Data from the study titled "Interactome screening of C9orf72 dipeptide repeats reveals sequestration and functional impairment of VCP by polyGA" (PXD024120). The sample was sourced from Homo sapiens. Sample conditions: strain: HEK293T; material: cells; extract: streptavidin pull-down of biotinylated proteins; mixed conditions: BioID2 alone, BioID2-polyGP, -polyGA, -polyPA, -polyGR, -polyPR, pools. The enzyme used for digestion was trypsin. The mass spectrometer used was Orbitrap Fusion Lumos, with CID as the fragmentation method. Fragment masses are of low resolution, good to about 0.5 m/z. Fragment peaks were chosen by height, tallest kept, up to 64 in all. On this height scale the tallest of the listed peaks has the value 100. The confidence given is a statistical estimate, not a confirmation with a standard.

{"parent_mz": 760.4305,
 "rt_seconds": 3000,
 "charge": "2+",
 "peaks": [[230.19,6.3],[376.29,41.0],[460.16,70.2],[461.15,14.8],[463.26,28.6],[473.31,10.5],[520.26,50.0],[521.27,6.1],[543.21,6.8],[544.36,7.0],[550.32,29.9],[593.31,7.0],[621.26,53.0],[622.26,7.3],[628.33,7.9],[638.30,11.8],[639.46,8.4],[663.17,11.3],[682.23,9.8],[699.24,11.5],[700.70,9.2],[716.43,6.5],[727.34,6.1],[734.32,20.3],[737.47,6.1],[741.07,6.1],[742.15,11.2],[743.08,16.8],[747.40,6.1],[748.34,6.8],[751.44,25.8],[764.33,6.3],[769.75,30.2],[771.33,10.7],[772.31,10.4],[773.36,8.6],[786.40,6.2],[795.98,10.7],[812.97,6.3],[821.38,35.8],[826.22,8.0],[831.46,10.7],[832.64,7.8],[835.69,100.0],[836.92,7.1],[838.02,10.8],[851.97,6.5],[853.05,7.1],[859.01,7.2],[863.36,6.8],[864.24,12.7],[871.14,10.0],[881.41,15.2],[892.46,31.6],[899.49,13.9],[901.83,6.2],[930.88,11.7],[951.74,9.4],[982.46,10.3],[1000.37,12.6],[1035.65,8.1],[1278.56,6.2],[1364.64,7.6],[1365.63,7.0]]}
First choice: QILDSAASLTGSK[TMT6plex] (prob. 99%)
Formula: C62[13C]4H115N16[15N]O23
Mass error: +0.5 ppm
Explained intensity: 42%
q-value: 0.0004
Source protein: Proliferation marker protein Ki-67 (MKI67, P46013)
Protein's organism: Homo sapiens
Order not shown by the fragments: Q1-I2, L3-A6
Peak annotations: y1 376.29, y2 463.26, y3 520.26, y4 621.26, y5 734.32, y6 821.38, y7 892.46, y11 1278.56, b6 628.33, b7 699.24, b8 786.40, b9 899.49, b10 1000.37, y5-H2O 716.43, y8-H2O 2+ 473.31, b7-NH3 682.23, b9-H2O 881.41, b10-H2O 982.46, precursor-H2O 2+ 751.44, y3 iso1 521.27, y4 iso1 622.26